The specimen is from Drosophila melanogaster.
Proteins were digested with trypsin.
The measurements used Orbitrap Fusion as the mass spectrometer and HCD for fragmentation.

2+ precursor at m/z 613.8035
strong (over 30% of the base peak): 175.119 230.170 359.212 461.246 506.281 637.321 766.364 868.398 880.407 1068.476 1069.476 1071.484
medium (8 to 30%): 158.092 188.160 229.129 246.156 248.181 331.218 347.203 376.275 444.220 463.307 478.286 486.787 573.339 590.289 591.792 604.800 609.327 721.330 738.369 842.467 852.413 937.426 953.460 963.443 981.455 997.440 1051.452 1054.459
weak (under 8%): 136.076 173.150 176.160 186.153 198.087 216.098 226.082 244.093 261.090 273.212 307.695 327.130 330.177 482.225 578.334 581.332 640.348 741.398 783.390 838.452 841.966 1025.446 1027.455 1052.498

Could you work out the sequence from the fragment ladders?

The precursor sits at m/z 613.8035 with charge 2+, so the neutral mass is 1225.592 Da.

The y ions, taken from the C-terminus, build up from water plus a proton (19.018):
y1 175.119: +156.101 = R
y2 246.156: +71.037 = A
y3 347.203: +101.047 = T
y4 461.246: +114.043 = N
y5 590.289: +129.043 = E
y6 721.330: +131.041 = M
y7 868.398: +147.068 = F
Subtract the last y ion from the whole peptide (MH+): 358.20 = E with the terminal +229.16

Stepping through the b ions from the N-terminus, beginning from a proton (1.007):
b1 359.212: +358.205 = E with the terminal +229.16
b2 506.281: +147.069 = F
b3 637.321: +131.040 = M
b4 766.364: +129.043 = E
b5 880.407: +114.043 = N
b6 981.455: +101.048 = T
b7 1052.498: +71.043 = A
Remainder from the last b ion to MH+ minus water: 156.09 = R

With a calculated mass of 1225.596 Da, [TMT6plex]-EFMENTAR is the matched peptide.

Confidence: 0.99
What each peak is:
* 175.12 = y1
* 246.16 = y2
* 347.20 = y3
* 461.25 = y4
* 590.29 = y5
* 721.33 = y6
* 868.40 = y7
* 359.21 = b1
* 506.28 = b2
* 637.32 = b3
* 766.36 = b4
* 880.41 = b5
* 981.46 = b6
* 1052.50 = b7
* 158.09 = y1-NH3
* 229.13 = y2-NH3
* 330.18 = y3-NH3
* 444.22 = y4-NH3
* 963.44 = b6-H2O
* 331.22 = a1
* 478.29 = a2
* 609.33 = a3
* 738.37 = a4
* 852.41 = a5
* 953.46 = a6
* 604.80 = precursor-H2O++
* 198.09 = internal NT-H2O
* 216.10 = internal NT
* 226.08 = internal EN-H2O
* 244.09 = internal EN
* 261.09 = internal ME
* 230.17 = whole tag